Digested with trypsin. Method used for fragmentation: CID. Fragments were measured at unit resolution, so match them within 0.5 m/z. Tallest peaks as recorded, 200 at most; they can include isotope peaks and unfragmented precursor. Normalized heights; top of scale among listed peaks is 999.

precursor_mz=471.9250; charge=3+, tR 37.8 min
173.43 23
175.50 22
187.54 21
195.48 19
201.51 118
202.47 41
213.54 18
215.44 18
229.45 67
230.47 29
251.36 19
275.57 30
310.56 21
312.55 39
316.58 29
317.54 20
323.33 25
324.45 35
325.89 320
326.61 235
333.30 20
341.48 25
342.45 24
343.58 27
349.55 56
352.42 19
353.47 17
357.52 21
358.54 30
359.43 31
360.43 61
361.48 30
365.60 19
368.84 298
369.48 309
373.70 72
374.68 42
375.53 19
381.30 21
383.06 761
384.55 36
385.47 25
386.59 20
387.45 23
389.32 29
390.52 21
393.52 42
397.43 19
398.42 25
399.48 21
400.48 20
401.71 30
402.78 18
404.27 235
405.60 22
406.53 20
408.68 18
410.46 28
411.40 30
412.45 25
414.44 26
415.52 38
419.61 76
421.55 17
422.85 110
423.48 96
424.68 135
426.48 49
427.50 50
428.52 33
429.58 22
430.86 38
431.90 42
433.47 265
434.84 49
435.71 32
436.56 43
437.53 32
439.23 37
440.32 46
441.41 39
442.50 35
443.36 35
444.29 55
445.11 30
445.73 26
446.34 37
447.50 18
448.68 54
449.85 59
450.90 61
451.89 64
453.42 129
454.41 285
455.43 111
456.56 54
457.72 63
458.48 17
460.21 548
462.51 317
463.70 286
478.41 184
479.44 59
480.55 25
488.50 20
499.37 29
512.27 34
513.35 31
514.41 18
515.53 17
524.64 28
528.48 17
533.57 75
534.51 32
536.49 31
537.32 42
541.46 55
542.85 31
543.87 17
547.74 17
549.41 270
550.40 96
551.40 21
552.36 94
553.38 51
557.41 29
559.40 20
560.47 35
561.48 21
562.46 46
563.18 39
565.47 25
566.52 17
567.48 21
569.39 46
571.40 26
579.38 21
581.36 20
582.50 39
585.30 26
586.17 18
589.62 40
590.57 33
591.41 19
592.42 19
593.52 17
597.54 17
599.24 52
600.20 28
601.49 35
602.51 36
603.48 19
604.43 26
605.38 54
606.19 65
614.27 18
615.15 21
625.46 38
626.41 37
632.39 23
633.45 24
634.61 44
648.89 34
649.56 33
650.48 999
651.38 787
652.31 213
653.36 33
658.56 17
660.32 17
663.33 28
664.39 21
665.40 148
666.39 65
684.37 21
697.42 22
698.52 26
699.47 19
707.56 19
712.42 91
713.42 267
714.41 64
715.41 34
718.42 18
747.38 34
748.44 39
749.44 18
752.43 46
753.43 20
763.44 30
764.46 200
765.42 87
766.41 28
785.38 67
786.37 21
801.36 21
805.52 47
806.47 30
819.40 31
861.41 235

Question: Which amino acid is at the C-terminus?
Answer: That is arginine (R).

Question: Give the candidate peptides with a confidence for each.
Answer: IYLYNPTM(ox)VKR, highly likely, 95%

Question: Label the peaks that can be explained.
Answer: 325.89: y5++, 383.06: b6++, 433.47: b7++, 549.41: y4, 550.40: y4 13C, 650.48: y5, 764.46: b6, 765.42: b6 13C, 861.41: y7

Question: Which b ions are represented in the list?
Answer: b6 and b7.